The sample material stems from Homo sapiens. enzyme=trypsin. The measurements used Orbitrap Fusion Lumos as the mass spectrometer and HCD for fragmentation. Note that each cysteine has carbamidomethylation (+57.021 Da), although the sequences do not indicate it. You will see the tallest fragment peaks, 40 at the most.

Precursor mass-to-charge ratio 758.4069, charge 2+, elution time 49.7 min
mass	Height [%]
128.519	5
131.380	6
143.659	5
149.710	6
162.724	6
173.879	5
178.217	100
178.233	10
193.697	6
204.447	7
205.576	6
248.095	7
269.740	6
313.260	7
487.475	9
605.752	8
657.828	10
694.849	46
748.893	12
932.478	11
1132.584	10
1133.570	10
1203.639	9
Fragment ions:
  932.478 y(7)
  657.828 y(11)-NH3²⁺
  1132.584 y(9)
  1203.639 y(10)
Ranked matches:
  AIQASLAK(gg)VCANR (90%)
Formula: C62H110N22O20S
Precursor mass error: +0.3 ppm
Matched intensity: 13%
Backbone bonds with an ion: 3 of 12
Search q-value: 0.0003
Protein: ATP-binding cassette sub-family B member 6 (ABCB6, Q9NP58)
Location: 764-776
Protein's organism: Homo sapiens
Neutral mass: 1514.799 Da
Order taken from the database: A1-Q3, S5-L6, A7-R13